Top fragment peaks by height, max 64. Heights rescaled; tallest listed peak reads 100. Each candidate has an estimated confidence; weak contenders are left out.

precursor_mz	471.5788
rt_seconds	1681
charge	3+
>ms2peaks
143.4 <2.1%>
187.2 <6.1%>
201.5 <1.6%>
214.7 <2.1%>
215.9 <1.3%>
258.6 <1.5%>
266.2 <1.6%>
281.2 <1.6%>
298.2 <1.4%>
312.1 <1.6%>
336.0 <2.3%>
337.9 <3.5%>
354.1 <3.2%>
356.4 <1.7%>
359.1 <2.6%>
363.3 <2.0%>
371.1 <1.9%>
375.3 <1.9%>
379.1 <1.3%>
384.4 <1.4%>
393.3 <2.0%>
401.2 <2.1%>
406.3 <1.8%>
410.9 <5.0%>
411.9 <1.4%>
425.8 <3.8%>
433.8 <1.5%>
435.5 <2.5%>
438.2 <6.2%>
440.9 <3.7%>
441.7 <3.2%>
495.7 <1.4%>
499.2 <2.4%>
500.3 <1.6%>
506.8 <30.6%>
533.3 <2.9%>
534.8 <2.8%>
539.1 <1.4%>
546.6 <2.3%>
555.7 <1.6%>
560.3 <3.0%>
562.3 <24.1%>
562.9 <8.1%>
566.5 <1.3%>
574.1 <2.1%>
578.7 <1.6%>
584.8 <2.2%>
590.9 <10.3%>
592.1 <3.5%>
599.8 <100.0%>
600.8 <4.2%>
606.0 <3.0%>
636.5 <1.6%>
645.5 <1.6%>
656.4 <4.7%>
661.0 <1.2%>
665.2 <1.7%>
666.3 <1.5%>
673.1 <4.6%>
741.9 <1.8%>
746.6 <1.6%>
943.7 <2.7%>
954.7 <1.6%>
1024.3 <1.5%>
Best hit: TIE(+57.02)AEAAHGTVTR
How sure: probable, 90%
Mods: carbamidomethylation on E3
Calculated monoisotopic mass: 1411.7056 Da
Precursor mass error: +6.4 ppm
Explained intensity: 53%
Bond coverage: 5 of 12
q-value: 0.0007
From protein: Isocitrate dehydrogenase [NADP], mitochondrial (Idh2, P54071)
Annotated peaks:
- a2, 187.2
- y6++, 336.0
- b3, 401.2
- b8++, 440.9
- y10++, 506.8
- y5, 533.3
- b11-H2O++, 560.3
- y11-H2O++, 590.9
- y11++, 599.8
- y12++, 656.4

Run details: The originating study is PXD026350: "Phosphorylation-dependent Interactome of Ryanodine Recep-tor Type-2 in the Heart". Taxonomy: Mus musculus. Recorded for this sample: material: heart ventricle lysate. Proteolysis: trypsin. Fragmentation: CID; instrument: LTQ Orbitrap Discovery. Fragment m/z values are accurate only to about 0.5.